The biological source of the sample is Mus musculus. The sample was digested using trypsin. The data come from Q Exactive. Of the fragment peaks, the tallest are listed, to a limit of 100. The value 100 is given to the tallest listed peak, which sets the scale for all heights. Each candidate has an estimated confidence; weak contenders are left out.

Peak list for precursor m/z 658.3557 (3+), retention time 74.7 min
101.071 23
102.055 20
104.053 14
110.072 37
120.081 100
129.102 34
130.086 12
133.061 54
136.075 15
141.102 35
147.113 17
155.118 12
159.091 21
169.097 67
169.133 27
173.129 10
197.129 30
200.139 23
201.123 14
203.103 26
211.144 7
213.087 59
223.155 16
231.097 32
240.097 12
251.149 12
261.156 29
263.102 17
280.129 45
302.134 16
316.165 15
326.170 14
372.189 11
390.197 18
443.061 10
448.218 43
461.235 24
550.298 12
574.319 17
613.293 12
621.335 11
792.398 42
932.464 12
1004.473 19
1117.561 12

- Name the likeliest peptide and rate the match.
    HIADLAGNPDLVLPVPAFN (99%)

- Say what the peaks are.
  133.061 -> y(1), 280.129 -> y(2), 448.218 -> y(4), 251.149 -> b(2), 550.298 -> b(5), 621.335 -> b(6), 792.398 -> b(8), 1004.473 -> b(10), 1117.561 -> b(11), 263.102 -> y(2)-NH3, 223.155 -> a(2), 316.165 -> int(PAF), 326.170 -> int(PDL), 110.072 -> immonium H, 120.081 -> immonium F

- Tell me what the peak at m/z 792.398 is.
  The peak at m/z 792.398 is the ion b(8), which here means the first 8 residues (HIADLAGN), charge 1+.